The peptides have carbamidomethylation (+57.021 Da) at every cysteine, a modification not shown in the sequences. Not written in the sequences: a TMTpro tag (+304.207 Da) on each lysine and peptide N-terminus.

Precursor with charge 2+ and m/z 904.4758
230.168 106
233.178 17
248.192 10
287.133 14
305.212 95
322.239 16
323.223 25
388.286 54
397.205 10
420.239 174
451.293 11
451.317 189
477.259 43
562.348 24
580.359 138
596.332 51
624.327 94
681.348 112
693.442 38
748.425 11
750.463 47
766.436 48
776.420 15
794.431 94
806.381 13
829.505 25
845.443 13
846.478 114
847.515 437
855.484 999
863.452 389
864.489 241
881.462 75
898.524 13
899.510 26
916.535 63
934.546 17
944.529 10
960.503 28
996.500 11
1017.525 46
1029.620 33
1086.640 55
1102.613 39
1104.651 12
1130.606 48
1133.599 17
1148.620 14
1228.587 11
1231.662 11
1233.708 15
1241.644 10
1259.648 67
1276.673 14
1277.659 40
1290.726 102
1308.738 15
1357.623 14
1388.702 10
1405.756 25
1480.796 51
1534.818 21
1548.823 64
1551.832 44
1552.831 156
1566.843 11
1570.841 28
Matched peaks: 451.32: y1 +K, 580.36: y2 +E, 693.44: y3 +I, 750.46: y4 +G, 847.52: y5 +P, 1388.70: y10, 420.24: b1 +D, 477.26: b2 +G, 624.33: b3 +F, 681.35: b4 +G, 794.43: b5 +L, 1228.59: b9, 1357.62: b10 +E, 562.35: y2-H2O, 829.51: y5-H2O, 916.54: y6-H3PO4, 996.50: y6-H2O, 1029.62: y7-H3PO4, 1086.64: y8-H3PO4, 1233.71: y9-H3PO4, 1290.73: y10-H3PO4, 776.42: b5-H2O, 863.45: b6-H3PO4, 960.50: b7-H3PO4, 1017.53: b8-H3PO4, 1130.61: b9-H3PO4, 1259.65: b10-H3PO4, 596.33: a3, 766.44: a5, 855.48: prec-H3PO4^2+, 397.21: PGIE internal, 305.21: intact tag
Plausible peptides: {"DGFGLS[Phospho]PGIEK": "99%"}
Modified residues: phosphorylation on S6 | Molecular formula: C66[13C]14H129N14[15N]4O26P | Calculated monoisotopic mass: 1806.9414 Da | Share of listed intensity explained: 72% | Bonds covered: 10 of 10 | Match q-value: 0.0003 | Observed mass: 1806.937 Da | Residues the ladder does not order: none

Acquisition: Recorded for this sample: fraction: 1. The digesting enzyme was trypsin. MS/MS fragmentation: HCD.